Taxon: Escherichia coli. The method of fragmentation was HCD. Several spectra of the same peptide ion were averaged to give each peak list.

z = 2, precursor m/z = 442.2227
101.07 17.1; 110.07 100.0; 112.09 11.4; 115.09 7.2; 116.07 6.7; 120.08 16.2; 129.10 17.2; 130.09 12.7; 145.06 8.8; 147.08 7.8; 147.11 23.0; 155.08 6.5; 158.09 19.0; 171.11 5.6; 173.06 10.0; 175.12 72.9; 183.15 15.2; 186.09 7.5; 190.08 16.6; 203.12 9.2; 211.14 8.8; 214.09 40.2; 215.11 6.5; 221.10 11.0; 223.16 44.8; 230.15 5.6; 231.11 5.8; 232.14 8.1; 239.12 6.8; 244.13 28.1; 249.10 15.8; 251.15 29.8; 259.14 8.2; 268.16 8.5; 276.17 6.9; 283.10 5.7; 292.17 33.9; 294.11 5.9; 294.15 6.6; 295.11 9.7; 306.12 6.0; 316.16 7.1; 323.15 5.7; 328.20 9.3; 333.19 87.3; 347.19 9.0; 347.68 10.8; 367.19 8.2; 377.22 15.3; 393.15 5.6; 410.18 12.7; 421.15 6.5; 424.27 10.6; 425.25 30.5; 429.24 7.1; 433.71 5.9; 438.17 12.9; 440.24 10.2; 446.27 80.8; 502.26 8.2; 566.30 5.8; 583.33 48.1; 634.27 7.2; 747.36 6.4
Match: DGQHIGTR
Reliability: 0.99
Close rivals: none found
Taxon: Escherichia coli
Assigned peaks:
mz,ion
101.07,immonium Q
110.07,immonium H
112.09,immonium R-NH3
145.06,a2
158.09,y1-NH3
171.11,int. IG
173.06,b2
175.12,y1
186.09,int. GQ
223.16,int. HI-CO
251.15,int. HI
259.14,y2-NH3
276.17,y2
283.10,b3-H2O
292.17,y5^2+
316.16,y3-NH3
323.15,int. GQH
333.19,y3
347.19,y6-H2O^2+
347.68,y6-NH3^2+
410.18,a4
421.15,b4-NH3
429.24,y4-NH3
433.71,precursor-NH3^2+
438.17,b4
446.27,y4
566.30,y5-NH3
583.33,y5